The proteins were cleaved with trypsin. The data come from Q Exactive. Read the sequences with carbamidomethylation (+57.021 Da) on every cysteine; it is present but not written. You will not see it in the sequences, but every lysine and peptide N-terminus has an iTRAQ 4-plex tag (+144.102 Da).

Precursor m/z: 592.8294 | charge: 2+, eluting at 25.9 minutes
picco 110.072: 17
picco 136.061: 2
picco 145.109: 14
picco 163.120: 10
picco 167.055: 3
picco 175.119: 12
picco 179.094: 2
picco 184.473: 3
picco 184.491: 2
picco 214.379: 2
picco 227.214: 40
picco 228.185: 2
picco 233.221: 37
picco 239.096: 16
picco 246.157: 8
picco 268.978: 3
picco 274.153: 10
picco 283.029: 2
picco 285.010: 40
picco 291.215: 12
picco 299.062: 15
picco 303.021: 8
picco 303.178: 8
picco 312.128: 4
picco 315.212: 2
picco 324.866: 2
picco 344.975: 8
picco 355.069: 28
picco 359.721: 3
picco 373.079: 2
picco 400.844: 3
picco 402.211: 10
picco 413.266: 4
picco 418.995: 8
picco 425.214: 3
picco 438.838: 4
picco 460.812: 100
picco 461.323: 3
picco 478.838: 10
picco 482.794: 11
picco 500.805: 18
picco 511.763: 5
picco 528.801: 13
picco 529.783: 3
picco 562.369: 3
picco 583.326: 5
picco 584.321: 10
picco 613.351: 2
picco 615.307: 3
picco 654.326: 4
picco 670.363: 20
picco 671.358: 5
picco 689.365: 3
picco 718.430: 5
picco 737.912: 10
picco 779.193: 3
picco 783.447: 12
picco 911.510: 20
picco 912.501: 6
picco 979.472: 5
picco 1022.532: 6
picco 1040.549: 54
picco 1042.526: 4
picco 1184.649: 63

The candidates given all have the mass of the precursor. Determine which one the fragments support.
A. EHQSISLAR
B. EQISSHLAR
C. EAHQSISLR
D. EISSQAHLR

The answer is B. The counts of b and y ions that match are 4 for A, 9 for B, 3 for C and 4 for D.

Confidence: 99%
Peak identities: 175.12 -> y1+, 246.16 -> y2+, 583.33 -> y5+, 670.36 -> y6+, 783.45 -> y7+, 911.51 -> y8+, 274.15 -> b1+, 402.21 -> b2+, 689.37 -> b5+, 671.36 -> b5-H2O+, 584.32 -> prec-NH3++, 1184.65 -> prec+, 110.07 -> immonium H, 145.11 -> intact tag